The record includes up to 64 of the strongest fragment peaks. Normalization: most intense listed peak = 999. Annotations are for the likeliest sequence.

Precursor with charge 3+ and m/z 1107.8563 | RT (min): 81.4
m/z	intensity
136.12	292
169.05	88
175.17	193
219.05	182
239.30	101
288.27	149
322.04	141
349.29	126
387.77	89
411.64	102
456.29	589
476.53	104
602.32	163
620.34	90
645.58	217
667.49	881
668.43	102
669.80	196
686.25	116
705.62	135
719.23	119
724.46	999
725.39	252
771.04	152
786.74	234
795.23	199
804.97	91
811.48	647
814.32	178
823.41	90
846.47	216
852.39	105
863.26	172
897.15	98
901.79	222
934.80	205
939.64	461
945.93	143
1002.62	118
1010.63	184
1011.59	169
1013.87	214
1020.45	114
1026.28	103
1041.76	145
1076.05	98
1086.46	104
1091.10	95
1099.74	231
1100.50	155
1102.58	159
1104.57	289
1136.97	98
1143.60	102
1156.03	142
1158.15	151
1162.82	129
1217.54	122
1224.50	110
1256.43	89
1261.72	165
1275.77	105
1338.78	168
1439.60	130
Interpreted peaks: no assignments
Top candidate: unassigned
Observed mass: 3320.547 Da

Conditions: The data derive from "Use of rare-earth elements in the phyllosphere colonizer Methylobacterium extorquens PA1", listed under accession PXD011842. Origin (species): Methylorubrum extorquens PA1. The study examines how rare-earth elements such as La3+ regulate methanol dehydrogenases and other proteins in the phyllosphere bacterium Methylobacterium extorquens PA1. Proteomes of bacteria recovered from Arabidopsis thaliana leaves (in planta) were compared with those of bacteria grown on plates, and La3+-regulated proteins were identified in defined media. Sample conditions: strain: PA1; material: bacterial cells; setting: in planta (Arabidopsis thaliana phyllosphere). Enzyme used for proteolysis: trypsin. The fragmentation method was HCD, and the measurements were made on Orbitrap Fusion. Fragment masses are of low resolution, good to about 0.5 m/z.